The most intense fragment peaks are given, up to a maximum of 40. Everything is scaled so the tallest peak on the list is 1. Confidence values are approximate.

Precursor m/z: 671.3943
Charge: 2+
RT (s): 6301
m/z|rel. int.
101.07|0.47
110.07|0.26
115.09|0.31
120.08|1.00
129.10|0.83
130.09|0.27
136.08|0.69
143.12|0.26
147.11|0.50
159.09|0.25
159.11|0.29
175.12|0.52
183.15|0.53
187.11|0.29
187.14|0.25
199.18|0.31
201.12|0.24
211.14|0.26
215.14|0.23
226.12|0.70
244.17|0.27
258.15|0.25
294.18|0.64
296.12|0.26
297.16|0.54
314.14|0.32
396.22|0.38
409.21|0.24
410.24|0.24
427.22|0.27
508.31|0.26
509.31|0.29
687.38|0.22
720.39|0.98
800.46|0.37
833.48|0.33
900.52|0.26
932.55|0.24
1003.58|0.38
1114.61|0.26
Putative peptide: LPQAVLPDTIFK, 0.99
Elemental formula: C64H104N14O17
Theoretical neutral mass: 1340.7704 Da
Bond coverage: 8 of 11
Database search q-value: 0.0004
Ion assignments: 120.08 immonium F, 720.39 y6+, 129.10 y1-H2O+, 294.18 y2+, 297.16 PQA internal, 183.15 a2+, 147.11 y1+, 101.07 immonium Q, 396.22 PQAV internal, 1003.58 y9+, 833.48 y7+, 314.14 PDT internal, 509.31 b5+, 427.22 LPDT internal, 130.09 y1-NH3+, 211.14 b2+, 1114.61 y10-NH3+, 508.31 y4+, 296.12 PDT-H2O internal, 932.55 y8+, 410.24 b4+

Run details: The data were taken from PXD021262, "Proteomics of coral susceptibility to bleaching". Sample details: organism: Montipora capitata; material: coral tissue and skeletal matrix. Digestion was done with trypsin. Instrument: Q Exactive, HCD.